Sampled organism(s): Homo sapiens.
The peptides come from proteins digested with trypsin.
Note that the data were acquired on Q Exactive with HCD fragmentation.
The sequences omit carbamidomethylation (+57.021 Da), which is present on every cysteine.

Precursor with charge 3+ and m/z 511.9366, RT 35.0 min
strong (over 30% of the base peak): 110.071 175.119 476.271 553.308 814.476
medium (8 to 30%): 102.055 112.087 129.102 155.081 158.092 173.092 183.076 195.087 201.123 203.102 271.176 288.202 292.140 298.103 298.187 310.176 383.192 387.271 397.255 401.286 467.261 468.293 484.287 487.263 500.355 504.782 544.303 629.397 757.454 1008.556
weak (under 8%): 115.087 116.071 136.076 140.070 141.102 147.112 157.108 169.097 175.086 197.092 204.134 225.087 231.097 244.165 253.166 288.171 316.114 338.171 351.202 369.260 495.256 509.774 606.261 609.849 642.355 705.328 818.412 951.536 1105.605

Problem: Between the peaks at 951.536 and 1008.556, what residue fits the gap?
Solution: Here the gap is 57.020, a match for glycine (G) with its residue mass of 57.021.

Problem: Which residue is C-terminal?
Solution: Arginine (R).

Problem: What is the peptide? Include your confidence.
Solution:
* EADIPGHGQEVLIR: 99%

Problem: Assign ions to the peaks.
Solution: a1 102.055, H immonium 110.071, R-NH3 immonium 112.087, internal PG 155.081, y1-H2O 157.108, y1-NH3 158.092, a2 173.092, y1 175.119, b2-H2O 183.076, internal GH 195.087, y2-NH3 271.176, y2 288.202, internal PGH 292.140, b3-H2O 298.103, b3 316.114, internal DIPG 383.192, y3 401.286, y8-H2O++ 467.261, y8++ 476.271, y4 500.355, y9++ 504.782, y10-H2O++ 544.303, y10++ 553.308, internal PGHGQE 606.261, y11++ 609.849, y5 629.397, y6 757.454, y7 814.476, y8 951.536, y9 1008.556, y10 1105.605

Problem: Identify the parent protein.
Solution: Myoglobin (MB, P02144), residues 19 to 32.